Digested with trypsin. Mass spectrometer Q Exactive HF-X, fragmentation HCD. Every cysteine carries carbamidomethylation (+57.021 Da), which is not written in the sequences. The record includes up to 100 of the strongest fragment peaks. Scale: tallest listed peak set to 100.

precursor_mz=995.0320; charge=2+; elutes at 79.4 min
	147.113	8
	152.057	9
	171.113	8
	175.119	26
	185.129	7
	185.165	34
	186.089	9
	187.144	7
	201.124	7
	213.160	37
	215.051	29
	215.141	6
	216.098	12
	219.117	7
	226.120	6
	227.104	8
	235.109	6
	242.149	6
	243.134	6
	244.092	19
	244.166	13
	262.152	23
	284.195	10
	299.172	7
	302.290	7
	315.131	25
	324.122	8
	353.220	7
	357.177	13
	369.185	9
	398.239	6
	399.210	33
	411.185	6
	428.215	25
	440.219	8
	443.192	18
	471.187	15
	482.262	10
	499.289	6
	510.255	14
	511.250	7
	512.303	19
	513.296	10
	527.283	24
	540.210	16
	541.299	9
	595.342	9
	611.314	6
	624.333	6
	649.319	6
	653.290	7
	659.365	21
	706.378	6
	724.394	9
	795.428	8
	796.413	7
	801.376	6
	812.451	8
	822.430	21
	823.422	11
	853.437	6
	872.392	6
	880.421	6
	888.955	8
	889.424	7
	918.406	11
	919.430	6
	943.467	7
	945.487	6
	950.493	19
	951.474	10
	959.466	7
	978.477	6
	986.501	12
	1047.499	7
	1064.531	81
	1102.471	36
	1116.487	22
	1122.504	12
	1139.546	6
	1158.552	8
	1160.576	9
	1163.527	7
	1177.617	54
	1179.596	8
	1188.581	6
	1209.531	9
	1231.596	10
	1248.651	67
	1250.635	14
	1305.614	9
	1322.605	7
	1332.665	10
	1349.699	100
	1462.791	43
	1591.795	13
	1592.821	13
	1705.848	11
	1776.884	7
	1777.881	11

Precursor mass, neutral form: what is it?
1988.049 Da, i.e. (m/z − 1.00728) × 2.

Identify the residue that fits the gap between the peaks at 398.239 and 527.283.
The two peaks differ by 129.044; this matches glutamate (E), residue mass 129.043.

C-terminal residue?
Arginine (R)

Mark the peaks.
175.119 y1 | 262.152 y2 | 399.210 y3 | 512.303 y4 | 659.365 y5 | 822.430 y6 | 950.493 y7 | 1064.531 y8 | 1177.617 y9 | 1248.651 y10 | 1349.699 y11 | 1462.791 y12 | 796.413 y13^2 | 1705.848 y14 | 853.437 y14^2 | 1776.884 y15 | 888.955 y15^2 | 945.487 y16^2 | 213.160 b2 | 284.195 b3 | 398.239 b4 | 527.283 b5 | 812.451 b8 | 1047.499 y8-NH3 | 1160.576 y9-NH3 | 1332.665 y11-NH3 | 510.255 b5-NH3 | 724.394 b7-NH3 | 795.428 b8-NH3 | 185.165 a2 | 499.289 a5 | 185.129 LA internal | 186.089 AN internal | 187.144 LT-CO internal | 215.141 LT internal | 216.098 NE-CO internal | 243.134 EL internal | 244.092 NE internal | 299.172 LAN internal | 315.131 ANE internal | 357.177 NEL internal | 428.215 LANE internal | 1777.881 y15+i

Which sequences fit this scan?
* VLANELTAINQYFLHSR (0.99)

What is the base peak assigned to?
m/z 1349.699 is due to y11, that is, the last 11 residues (TAINQYFLHSR), charge 1+.

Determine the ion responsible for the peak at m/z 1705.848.
m/z 1705.848 is due to y14, that is, the last 14 residues (NELTAINQYFLHSR), charge 1+.